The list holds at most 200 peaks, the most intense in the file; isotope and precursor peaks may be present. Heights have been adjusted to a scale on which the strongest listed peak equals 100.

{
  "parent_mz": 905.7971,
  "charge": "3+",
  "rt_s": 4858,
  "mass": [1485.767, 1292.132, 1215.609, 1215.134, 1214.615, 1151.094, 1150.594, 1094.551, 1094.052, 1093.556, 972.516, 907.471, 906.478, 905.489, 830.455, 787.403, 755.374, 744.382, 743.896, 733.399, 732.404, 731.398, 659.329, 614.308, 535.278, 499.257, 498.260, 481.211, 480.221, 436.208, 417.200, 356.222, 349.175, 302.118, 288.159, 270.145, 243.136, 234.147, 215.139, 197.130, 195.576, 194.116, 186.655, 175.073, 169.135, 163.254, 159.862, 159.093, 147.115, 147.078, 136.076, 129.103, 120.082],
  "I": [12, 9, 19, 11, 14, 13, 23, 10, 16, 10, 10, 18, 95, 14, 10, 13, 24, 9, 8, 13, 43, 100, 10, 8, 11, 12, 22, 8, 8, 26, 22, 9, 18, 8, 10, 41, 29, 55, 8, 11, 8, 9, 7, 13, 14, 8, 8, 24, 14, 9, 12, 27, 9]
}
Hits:
* SSLEIELEELSPEKDWVPVVSN[Deamidated]SK (0.99)
Formula: C120H191N27O44 | Theoretical neutral mass: 2714.3538 Da | Backbone bonds with an ion: 12 of 23 | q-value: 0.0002 | Source protein: Large ribosomal subunit protein uL15m (MRPL10, P36520) | Protein positions: 290-313
Annotation: 731.398: y7, 234.147: y2, 732.404: y7 iso1, 270.145: b3-H2O, 243.136: internal-LE, 129.103: y1-H2O, 436.208: y4, 159.093: imm W, 755.374: internal-PEKDWV, 417.200: b4, 498.260: internal-PVVSN[Deamidated], 349.175: y3, 1094.052: y19(2+) iso1, 169.135: internal-VP-CO, 147.115: y1, 1214.615: y21(2+), 175.073: b2, 1485.767: y13, 535.278: y5, 197.130: internal-VP, 1094.551: y19(2+) iso2, 1093.556: y19(2+), 288.159: b3, 659.329: b6, 147.078: a2, 356.222: internal-LEI, 215.139: internal-LE-CO, 302.118: internal-DW

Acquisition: Sample origin: Saccharomyces cerevisiae. Sample conditions: material: mitochondria; genotype: wild type; method: Orbitrap Exploris 480, DDA positive mode. Digest: trypsin. Fragmentation technique: HCD.